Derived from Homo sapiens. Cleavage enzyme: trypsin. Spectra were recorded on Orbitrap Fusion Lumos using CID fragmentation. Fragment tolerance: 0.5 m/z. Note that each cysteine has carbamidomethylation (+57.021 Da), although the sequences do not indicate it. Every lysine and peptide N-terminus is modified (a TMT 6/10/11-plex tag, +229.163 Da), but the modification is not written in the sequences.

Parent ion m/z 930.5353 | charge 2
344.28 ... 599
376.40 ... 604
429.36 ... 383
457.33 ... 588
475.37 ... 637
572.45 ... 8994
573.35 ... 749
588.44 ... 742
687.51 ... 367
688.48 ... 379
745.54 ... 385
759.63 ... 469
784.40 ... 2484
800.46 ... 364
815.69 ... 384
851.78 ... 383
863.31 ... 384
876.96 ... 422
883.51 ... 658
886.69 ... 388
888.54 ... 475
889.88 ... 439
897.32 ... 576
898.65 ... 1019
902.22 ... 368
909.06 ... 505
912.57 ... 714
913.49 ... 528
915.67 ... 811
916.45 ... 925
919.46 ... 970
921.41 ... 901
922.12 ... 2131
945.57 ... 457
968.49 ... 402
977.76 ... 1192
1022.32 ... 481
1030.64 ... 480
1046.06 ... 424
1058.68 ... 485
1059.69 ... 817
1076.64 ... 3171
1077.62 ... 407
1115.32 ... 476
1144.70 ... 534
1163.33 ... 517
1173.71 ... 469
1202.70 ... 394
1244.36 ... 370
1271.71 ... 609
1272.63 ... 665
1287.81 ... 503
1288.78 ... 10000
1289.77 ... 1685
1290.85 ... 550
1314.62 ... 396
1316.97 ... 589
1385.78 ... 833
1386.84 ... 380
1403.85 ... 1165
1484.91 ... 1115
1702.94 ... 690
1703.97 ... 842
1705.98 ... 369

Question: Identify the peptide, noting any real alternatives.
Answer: {"NLDPDVFNQIVK": 0.99}

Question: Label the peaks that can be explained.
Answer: 344.28: b1 | 376.40: y1 | 429.36: a2 | 475.37: y2 | 572.45: b3 | 573.35: b3 13C | 588.44: y3 | 784.40: b5 | 883.51: b6 | 921.41: prec-H2O^2 | 977.76: y6 | 1030.64: b7 | 1058.68: y7-H2O | 1059.69: y7-NH3 | 1076.64: y7 | 1077.62: y7 13C | 1144.70: b8 | 1173.71: y8-H2O | 1271.71: y9-NH3 | 1272.63: b9 | 1288.78: y9 | 1289.77: y9 13C | 1385.78: b10 | 1403.85: y10 | 1484.91: b11